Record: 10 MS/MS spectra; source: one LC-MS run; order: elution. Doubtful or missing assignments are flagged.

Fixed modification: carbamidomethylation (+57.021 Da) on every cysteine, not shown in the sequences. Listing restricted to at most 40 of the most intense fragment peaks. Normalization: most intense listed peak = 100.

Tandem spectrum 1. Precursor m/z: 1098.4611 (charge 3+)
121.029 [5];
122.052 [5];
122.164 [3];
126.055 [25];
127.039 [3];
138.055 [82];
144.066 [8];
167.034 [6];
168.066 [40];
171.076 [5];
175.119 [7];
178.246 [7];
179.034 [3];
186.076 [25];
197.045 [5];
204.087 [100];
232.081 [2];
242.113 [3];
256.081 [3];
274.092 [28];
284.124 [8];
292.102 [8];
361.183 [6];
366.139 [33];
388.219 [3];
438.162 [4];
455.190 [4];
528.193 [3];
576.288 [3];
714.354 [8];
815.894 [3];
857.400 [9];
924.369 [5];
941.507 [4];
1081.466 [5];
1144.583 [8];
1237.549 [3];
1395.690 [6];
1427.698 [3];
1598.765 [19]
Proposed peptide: unknown

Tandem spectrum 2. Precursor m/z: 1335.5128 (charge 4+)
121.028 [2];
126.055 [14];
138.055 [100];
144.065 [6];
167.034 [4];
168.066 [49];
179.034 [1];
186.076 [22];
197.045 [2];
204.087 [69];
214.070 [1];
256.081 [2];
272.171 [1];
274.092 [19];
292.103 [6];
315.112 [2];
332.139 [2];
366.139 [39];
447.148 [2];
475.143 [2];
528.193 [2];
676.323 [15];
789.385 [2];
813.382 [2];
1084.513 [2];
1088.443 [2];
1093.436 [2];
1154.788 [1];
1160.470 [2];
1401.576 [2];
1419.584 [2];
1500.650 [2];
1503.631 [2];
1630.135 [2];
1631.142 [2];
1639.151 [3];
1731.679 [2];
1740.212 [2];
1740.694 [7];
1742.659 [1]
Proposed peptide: unassigned

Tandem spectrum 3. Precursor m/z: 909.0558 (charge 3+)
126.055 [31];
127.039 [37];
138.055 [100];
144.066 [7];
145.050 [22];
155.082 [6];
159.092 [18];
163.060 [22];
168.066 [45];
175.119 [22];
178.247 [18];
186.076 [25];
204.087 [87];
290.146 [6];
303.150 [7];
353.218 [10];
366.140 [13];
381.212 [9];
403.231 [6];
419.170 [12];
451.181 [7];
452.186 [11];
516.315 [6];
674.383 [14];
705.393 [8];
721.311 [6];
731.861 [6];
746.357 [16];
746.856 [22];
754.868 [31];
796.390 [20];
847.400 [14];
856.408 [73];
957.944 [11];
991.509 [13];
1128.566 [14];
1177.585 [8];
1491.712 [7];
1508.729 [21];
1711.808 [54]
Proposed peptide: YSWFHN[Glycan:HexNAc2Hex5]GTLLDR, 90%
Fragment assignments:
126.055 [31] [none];
127.039 [37] [none];
138.055 [100] [HexNAc fragment];
144.066 [7] [HexNAc fragment];
145.050 [22] [none];
155.082 [6] [none];
159.092 [18] [imm W];
163.060 [22] [none];
168.066 [45] [HexNAc-2H2O];
175.119 [22] [y1];
178.247 [18] [none];
186.076 [25] [HexNAc-H2O];
204.087 [87] [HexNAc];
290.146 [6] [y2];
303.150 [7] [none];
353.218 [10] [none];
366.140 [13] [HexHexNAc];
381.212 [9] [none];
403.231 [6] [y3];
419.170 [12] [b3-H2O];
451.181 [7] [none];
452.186 [11] [none];
516.315 [6] [y4];
674.383 [14] [y6];
705.393 [8] [none];
721.311 [6] [b5];
731.861 [6] [none];
746.357 [16] [none];
746.856 [22] [none];
754.868 [31] [Y0 2+];
796.390 [20] [none];
847.400 [14] [none];
856.408 [73] [Y1 2+];
957.944 [11] [Y2 2+];
991.509 [13] [none];
1128.566 [14] [none];
1177.585 [8] [none];
1491.712 [7] [none];
1508.729 [21] [Y0];
1711.808 [54] [Y1]

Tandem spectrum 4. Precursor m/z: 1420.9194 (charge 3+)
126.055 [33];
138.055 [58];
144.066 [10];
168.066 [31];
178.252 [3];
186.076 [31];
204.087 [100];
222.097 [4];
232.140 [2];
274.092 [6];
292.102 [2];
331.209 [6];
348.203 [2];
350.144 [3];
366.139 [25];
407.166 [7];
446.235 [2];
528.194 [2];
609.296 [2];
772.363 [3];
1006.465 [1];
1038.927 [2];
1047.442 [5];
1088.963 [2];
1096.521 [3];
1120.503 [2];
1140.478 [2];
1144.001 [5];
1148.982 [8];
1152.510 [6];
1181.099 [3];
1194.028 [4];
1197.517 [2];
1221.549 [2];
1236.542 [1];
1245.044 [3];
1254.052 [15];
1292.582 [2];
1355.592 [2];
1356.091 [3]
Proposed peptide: LPHDCFQN[Glycan:HexNAc5Hex4NeuAc1]ATNSFYYDVGR isolated at M+2, 90%
Fragment assignments:
126.055 [33] [none];
138.055 [58] [HexNAc fragment];
144.066 [10] [HexNAc fragment];
168.066 [31] [HexNAc-2H2O];
178.252 [3] [none];
186.076 [31] [HexNAc-H2O];
204.087 [100] [HexNAc];
222.097 [4] [none];
232.140 [2] [y2];
274.092 [6] [NeuAc-H2O];
292.102 [2] [NeuAc];
331.209 [6] [y3];
348.203 [2] [b3];
350.144 [3] [int PHD];
366.139 [25] [HexHexNAc];
407.166 [7] [none];
446.235 [2] [y4];
528.194 [2] [Hex2HexNAc];
609.296 [2] [y5];
772.363 [3] [y6];
1006.465 [1] [y8];
1038.927 [2] [y17-NH3 2+];
1047.442 [5] [y17 2+];
1088.963 [2] [none];
1096.521 [3] [none];
1120.503 [2] [y9];
1140.478 [2] [none];
1144.001 [5] [none];
1148.982 [8] [none];
1152.510 [6] [Y0 2+];
1181.099 [3] [none];
1194.028 [4] [none];
1197.517 [2] [none];
1221.549 [2] [y10];
1236.542 [1] [none];
1245.044 [3] [none];
1254.052 [15] [Y1 2+];
1292.582 [2] [y11];
1355.592 [2] [Y2 2+];
1356.091 [3] [Y2 2+ 13C]

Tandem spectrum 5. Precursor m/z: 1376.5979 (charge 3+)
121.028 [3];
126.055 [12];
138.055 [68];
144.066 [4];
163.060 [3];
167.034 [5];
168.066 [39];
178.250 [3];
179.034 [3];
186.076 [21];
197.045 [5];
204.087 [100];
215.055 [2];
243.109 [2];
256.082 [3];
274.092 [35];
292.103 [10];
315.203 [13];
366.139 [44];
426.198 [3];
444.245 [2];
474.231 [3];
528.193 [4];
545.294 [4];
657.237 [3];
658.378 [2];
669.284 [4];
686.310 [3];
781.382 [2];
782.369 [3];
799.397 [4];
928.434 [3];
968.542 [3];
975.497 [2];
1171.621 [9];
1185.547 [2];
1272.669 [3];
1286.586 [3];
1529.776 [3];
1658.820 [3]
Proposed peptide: unidentified

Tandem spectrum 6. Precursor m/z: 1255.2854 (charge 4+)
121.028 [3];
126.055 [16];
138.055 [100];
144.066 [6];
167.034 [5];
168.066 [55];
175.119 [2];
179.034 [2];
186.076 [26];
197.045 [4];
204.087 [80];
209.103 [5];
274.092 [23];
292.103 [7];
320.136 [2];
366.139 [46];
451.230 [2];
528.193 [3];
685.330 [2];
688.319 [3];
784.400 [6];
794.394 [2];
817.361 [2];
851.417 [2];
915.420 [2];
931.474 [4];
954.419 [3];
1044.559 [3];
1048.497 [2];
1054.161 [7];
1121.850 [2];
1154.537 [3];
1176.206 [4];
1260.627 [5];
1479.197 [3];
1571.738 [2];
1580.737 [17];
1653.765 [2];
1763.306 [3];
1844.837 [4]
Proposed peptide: HAELSFVFLTDGVTGN[Glycan:HexNAc4Hex5Fuc1NeuAc1]DSLHESAHSMR isolated at M+1, 90%
Fragment assignments:
121.028 [3] [none];
126.055 [16] [none];
138.055 [100] [HexNAc fragment];
144.066 [6] [HexNAc fragment];
167.034 [5] [none];
168.066 [55] [HexNAc-2H2O];
175.119 [2] [y1];
179.034 [2] [none];
186.076 [26] [HexNAc-H2O];
197.045 [4] [none];
204.087 [80] [HexNAc];
209.103 [5] [b2];
274.092 [23] [NeuAc-H2O];
292.103 [7] [NeuAc];
320.136 [2] [b3-H2O];
366.139 [46] [HexHexNAc];
451.230 [2] [b4];
528.193 [3] [Hex2HexNAc];
685.330 [2] [b6];
688.319 [3] [y6];
784.400 [6] [b7];
794.394 [2] [none];
817.361 [2] [y7];
851.417 [2] [none];
915.420 [2] [none];
931.474 [4] [b8];
954.419 [3] [y8];
1044.559 [3] [b9];
1048.497 [2] [none];
1054.161 [7] [Y1 3+];
1121.850 [2] [Y2 3+];
1154.537 [3] [y10];
1176.206 [4] [none];
1260.627 [5] [b11];
1479.197 [3] [Y0 2+];
1571.738 [2] [none];
1580.737 [17] [Y1 2+];
1653.765 [2] [Y1+Fuc 2+];
1763.306 [3] [Y3 2+];
1844.837 [4] [none]

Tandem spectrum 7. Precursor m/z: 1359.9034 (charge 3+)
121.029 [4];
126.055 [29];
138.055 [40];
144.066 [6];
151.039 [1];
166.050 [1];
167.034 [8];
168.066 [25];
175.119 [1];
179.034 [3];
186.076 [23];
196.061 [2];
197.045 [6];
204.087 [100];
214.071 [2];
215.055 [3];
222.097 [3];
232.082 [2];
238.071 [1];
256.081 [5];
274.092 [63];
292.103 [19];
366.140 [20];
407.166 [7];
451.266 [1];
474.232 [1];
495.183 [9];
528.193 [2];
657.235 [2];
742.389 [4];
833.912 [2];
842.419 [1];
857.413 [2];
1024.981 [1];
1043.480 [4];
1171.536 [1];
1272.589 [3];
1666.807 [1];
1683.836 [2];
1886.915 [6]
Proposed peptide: LANLTQGEDQYYLR carrying about 2394 Da of N-glycan of unsettled composition, 90%
Fragment assignments:
121.029 [4] [none];
126.055 [29] [none];
138.055 [40] [HexNAc fragment];
144.066 [6] [HexNAc fragment];
151.039 [1] [none];
166.050 [1] [none];
167.034 [8] [none];
168.066 [25] [HexNAc-2H2O];
175.119 [1] [y1];
179.034 [3] [none];
186.076 [23] [HexNAc-H2O];
196.061 [2] [none];
197.045 [6] [none];
204.087 [100] [HexNAc];
214.071 [2] [none];
215.055 [3] [none];
222.097 [3] [none];
232.082 [2] [none];
238.071 [1] [none];
256.081 [5] [none];
274.092 [63] [none];
292.103 [19] [none];
366.140 [20] [HexHexNAc];
407.166 [7] [none];
451.266 [1] [y3];
474.232 [1] [none];
495.183 [9] [none];
528.193 [2] [Hex2HexNAc];
657.235 [2] [none];
742.389 [4] [y5];
833.912 [2] [none];
842.419 [1] [Y0 2+];
857.413 [2] [y6];
1024.981 [1] [none];
1043.480 [4] [y8];
1171.536 [1] [y9];
1272.589 [3] [y10];
1666.807 [1] [none];
1683.836 [2] [Y0];
1886.915 [6] [Y1]

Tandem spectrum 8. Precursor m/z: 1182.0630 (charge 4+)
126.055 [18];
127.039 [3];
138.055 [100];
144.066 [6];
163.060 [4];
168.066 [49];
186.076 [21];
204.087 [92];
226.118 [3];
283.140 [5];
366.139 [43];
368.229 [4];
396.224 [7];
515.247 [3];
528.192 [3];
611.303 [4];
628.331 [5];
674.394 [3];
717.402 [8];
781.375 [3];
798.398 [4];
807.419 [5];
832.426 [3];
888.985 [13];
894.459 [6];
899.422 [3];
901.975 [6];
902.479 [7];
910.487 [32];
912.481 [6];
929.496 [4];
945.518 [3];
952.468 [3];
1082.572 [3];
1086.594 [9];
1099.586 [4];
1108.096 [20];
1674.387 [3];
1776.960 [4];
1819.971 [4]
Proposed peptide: no peptide assigned

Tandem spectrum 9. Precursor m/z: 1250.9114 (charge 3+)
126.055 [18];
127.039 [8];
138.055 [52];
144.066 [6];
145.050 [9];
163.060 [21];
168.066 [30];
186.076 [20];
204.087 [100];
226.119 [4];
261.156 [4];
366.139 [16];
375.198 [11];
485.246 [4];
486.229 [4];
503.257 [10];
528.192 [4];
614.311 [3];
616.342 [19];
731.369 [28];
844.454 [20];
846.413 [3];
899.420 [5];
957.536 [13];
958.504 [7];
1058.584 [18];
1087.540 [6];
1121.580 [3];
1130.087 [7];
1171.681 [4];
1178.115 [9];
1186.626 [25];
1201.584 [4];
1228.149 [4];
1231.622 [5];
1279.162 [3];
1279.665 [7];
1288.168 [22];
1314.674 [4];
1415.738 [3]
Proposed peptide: IPQGTFSNLEN[Glycan:HexNAc2Hex6]LTLLDLQNNK, 90%
Fragment assignments:
126.055 [18] [none];
127.039 [8] [none];
138.055 [52] [HexNAc fragment];
144.066 [6] [HexNAc fragment];
145.050 [9] [none];
163.060 [21] [none];
168.066 [30] [HexNAc-2H2O];
186.076 [20] [HexNAc-H2O];
204.087 [100] [HexNAc];
226.119 [4] [int PQ];
261.156 [4] [y2];
366.139 [16] [HexHexNAc];
375.198 [11] [y3];
485.246 [4] [y4-H2O];
486.229 [4] [y4-NH3];
503.257 [10] [y4];
528.192 [4] [Hex2HexNAc];
614.311 [3] [none];
616.342 [19] [y5];
731.369 [28] [b7];
844.454 [20] [y7];
846.413 [3] [none];
899.420 [5] [none];
957.536 [13] [y8];
958.504 [7] [b9];
1058.584 [18] [y9];
1087.540 [6] [b10];
1121.580 [3] [y20-NH3 2+];
1130.087 [7] [y20 2+];
1171.681 [4] [y10];
1178.115 [9] [none];
1186.626 [25] [Y0 2+];
1201.584 [4] [b11];
1228.149 [4] [none];
1231.622 [5] [none];
1279.162 [3] [none];
1279.665 [7] [none];
1288.168 [22] [Y1 2+];
1314.674 [4] [b12];
1415.738 [3] [none]

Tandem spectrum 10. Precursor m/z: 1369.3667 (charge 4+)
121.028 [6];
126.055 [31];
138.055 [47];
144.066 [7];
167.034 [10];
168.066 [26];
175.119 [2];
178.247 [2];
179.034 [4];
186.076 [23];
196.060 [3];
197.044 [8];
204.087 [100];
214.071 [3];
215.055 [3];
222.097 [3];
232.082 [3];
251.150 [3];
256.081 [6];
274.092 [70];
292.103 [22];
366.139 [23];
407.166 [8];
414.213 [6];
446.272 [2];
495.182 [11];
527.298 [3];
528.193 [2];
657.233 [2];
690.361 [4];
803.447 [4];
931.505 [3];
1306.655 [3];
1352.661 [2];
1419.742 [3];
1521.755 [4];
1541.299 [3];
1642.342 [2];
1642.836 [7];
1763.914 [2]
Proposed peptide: unassigned

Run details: Organism of origin: Homo sapiens. Spatial proteomics of human lumbar intervertebral discs from a young and an aged cadaver, sampling 11 locations (outer and inner annulus fibrosus, nucleus pulposus and transition zone) across three disc levels to build a reference proteome and describe age-related changes. The sample: material: intervertebral disc; extract: 4M guanidine hydrochloride extract, tryptic peptides; fraction: high pH reversed-phase fraction 2. The enzyme used for digestion was trypsin. Instrument: Orbitrap Fusion Lumos; fragmentation: HCD.